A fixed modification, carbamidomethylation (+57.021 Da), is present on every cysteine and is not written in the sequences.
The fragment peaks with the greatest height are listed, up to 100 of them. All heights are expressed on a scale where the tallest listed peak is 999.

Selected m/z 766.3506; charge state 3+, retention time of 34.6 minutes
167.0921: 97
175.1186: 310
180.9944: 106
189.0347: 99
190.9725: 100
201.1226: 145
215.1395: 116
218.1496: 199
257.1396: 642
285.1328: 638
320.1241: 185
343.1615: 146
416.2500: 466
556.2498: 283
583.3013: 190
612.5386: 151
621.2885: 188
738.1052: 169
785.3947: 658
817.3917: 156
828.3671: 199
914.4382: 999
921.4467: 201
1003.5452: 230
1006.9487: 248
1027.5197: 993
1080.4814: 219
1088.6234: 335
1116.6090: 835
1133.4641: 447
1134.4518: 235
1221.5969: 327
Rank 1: HFGDVYGNDAGHLEFQYTAR (probable)
Modifications: none | Formula: C103H141N29O32 | Calculated mass: 2296.0297 Da | Error: +0.1 ppm | Cleavages seen: 9 of 19 | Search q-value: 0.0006 | Taxon: Pseudoramibacter alactolyticus | Precursor neutral mass: 2296.030 Da
Labelled peaks:
- y1 +R, 175.1186
- y6, 785.3947
- y7 +E, 914.4382
- y8 +L, 1027.5197
- y10 +GH, 1221.5969
- y18^2, 1006.9487
- y19^2 +F, 1080.4814
- b2 +HF, 285.1328
- b5 +GDV, 556.2498
- b11, 1133.4641
- y5-NH3, 621.2885
- a2, 257.1396
- int(FGD), 320.1241

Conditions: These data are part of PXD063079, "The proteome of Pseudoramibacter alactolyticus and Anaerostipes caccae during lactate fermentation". Species in the dataset: Anaerostipes caccae and Pseudoramibacter alactolyticus. Experimental condition: material: cells; time: mid-exponential phase. Protease used: trypsin. Instrument and fragmentation method: Q Exactive, HCD.